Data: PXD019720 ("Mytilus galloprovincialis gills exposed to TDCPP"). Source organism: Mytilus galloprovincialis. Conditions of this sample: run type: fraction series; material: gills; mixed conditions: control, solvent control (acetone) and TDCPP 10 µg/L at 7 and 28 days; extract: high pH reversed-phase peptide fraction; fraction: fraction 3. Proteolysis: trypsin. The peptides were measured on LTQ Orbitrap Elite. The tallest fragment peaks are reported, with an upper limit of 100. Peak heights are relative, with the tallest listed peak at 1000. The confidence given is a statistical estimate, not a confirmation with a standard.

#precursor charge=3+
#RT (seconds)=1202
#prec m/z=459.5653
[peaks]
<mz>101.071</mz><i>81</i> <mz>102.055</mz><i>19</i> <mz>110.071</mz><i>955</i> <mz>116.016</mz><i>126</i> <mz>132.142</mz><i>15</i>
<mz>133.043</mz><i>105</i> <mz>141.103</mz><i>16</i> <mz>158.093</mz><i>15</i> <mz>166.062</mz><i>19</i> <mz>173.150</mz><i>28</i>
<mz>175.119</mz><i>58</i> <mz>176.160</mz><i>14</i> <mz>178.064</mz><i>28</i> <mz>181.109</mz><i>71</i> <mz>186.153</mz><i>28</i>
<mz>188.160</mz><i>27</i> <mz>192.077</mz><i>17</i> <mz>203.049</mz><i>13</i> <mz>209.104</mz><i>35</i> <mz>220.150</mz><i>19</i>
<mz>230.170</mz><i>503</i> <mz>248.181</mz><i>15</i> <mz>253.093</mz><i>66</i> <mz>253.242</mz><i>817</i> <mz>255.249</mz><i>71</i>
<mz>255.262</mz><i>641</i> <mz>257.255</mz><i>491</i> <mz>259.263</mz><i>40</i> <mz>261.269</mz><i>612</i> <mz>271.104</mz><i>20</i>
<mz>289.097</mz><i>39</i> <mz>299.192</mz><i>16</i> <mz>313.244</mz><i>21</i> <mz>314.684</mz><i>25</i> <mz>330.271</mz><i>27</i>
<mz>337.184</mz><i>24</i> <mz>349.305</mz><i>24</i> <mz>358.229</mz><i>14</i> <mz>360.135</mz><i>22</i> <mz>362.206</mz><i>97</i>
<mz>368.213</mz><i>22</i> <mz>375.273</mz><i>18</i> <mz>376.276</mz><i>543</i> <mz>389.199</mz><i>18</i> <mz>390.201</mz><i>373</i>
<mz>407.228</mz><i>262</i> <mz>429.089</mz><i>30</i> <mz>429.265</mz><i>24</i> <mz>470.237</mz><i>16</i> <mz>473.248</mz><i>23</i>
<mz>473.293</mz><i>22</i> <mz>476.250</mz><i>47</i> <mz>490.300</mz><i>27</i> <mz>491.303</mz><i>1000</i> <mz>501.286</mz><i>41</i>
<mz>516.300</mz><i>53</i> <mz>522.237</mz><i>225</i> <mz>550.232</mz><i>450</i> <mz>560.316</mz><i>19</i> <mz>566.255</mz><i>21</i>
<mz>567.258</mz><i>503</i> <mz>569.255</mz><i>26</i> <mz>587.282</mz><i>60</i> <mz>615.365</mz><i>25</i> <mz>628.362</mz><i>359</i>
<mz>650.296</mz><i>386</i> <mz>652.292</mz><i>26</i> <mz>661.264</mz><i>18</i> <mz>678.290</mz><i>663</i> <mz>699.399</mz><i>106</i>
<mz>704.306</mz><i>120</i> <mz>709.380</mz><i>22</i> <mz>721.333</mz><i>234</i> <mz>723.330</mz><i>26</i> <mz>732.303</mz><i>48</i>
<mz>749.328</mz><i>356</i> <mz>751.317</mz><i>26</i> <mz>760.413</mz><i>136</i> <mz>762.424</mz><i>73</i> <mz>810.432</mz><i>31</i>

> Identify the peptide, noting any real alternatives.
1. (+229.16)-C(+57.02)C(+57.02)QAHDK(+229.16) (high)

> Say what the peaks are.
y2+	491.303
immonium H	110.071
b3+	678.290
y1+	376.276
whole tag	230.170
b2+	550.232
a3+	650.296
b1+	390.201
y3+	628.362
b4+	749.328
a4+	721.333
a2+	522.237
y4+	699.399
immonium C(cam)	133.043
a1+	362.206
immonium Q	101.071
int(AH-CO)	181.109
int(HD)	253.093
b4-NH3+	732.303
int(C(+57.02)Q)	289.097
int(AH)	209.104
y5-NH3+	810.432
y3++	314.684
int(C(+57.02)QA)	360.135
y2-H2O+	473.293
b3-NH3+	661.264

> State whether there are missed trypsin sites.
The peptide contains none.

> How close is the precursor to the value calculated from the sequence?
Using the theoretical m/z of 459.5654, one obtains an error of -0.1 ppm.

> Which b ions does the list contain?
b1, b2, b3 and b4.

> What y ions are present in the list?
y1, y2, y3 and y4.